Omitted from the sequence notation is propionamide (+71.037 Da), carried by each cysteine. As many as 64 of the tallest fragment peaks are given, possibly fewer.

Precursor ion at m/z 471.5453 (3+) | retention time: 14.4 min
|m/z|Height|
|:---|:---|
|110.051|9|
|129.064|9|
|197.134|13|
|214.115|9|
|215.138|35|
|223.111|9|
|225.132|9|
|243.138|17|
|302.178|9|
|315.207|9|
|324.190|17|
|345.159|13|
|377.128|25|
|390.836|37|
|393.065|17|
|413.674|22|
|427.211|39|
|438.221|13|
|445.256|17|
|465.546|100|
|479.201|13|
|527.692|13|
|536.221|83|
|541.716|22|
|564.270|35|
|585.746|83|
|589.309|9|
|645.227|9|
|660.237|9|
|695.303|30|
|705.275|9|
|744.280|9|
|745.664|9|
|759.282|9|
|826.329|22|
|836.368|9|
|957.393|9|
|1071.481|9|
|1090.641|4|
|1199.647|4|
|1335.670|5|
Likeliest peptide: EIVNMMMHHDR
Reliability: 0.99
Peak assignments: 215.138 (a2), 243.138 (b2), 324.190 (b3-H2O), 345.159 (int VNM), 413.674 (y6 2+), 427.211 (y3), 465.546 (prec-H2O 3+), 479.201 (y7 2+), 536.221 (y8 2+), 564.270 (y4), 585.746 (y9 2+), 695.303 (y5), 826.329 (y6), 957.393 (y7)

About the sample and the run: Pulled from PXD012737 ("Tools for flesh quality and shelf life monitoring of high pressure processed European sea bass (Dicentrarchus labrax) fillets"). The sample analysed here came from Dicentrarchus labrax. Sample details: run type: pooled QC. Proteins were digested with trypsin. Spectrometer: TripleTOF 5600.